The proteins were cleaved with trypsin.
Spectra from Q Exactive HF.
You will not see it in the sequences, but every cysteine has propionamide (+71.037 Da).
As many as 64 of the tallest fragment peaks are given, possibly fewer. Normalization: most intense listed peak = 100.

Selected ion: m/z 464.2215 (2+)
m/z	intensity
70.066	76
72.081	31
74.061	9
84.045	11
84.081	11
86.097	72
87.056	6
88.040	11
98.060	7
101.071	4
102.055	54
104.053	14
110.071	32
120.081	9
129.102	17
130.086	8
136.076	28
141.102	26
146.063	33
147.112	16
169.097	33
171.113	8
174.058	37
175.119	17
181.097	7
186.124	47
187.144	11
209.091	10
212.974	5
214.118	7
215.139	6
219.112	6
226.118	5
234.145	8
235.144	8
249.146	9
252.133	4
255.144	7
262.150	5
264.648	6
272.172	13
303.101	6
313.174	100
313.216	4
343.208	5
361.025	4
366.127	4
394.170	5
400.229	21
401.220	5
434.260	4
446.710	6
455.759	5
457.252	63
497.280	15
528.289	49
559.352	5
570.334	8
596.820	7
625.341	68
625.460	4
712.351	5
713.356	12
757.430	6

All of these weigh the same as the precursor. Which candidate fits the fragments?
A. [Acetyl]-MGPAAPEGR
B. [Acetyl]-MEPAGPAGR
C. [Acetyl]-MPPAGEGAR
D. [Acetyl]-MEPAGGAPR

The peptide is [Acetyl]-MEPAGGAPR (D). Matched b and y ions stand at 2 for A, 9 for B, 2 for C and 11 for D.

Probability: 99%
Peak assignments:
ion	m/z
y7++	313.174
imm P	70.066
y7+	625.341
y5+	457.252
imm E	102.055
y6+	528.289
b1+	174.058
int PA	169.097
a1+	146.063
int PA-CO	141.102
y4+	400.229
y1+	175.119
imm M	104.053
y2+	272.172
imm E-H2O	84.045
y2-NH3+	255.144
y6++	264.648
b2+	303.101
int PAG	226.118
y3+	343.208